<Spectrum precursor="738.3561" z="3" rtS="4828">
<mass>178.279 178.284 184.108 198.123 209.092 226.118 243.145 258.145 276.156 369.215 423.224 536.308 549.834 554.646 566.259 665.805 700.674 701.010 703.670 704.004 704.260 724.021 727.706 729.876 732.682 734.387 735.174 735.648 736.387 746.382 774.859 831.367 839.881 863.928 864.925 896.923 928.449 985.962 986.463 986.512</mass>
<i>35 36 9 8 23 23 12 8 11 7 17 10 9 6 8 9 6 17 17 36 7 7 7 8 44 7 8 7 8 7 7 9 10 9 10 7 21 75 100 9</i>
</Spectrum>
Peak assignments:
  226.118 b(2)-17
  243.145 b(2)
  258.145 y(2)-18
  276.156 y(2)
  423.224 y(3)
  536.308 y(4)
  566.259 b(9)^2
  665.805 b(11)^2
  732.682 parent-17^3
  736.387 y(6)
  774.859 b(13)^2
  863.928 y(14)^2
  928.449 y(15)^2
  985.962 y(16)^2
  986.463 y(16)^2 isotope
Match: NKDEMERVEQAFAEIFEK
P(correct): 0.99
Formula: C96H149N25O33S
Calculated monoisotopic mass: 2212.0470 Da
Mass error: -0.3 ppm
Order not shown by the fragments: N1-K2, M5-E9, Q10-A11, E17-K18

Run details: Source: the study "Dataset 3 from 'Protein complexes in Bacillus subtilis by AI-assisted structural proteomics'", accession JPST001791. Taxonomy: Bacillus subtilis subsp. subtilis str. 168. Sample details: strain: 168; material: cells, soluble proteome; treatment: in-cell crosslinking with DSSO; extract: crosslinked peptides enriched by cation exchange and size exclusion chromatography. Cleaved with trypsin. Measurements were performed with Orbitrap Fusion Lumos as the instrument.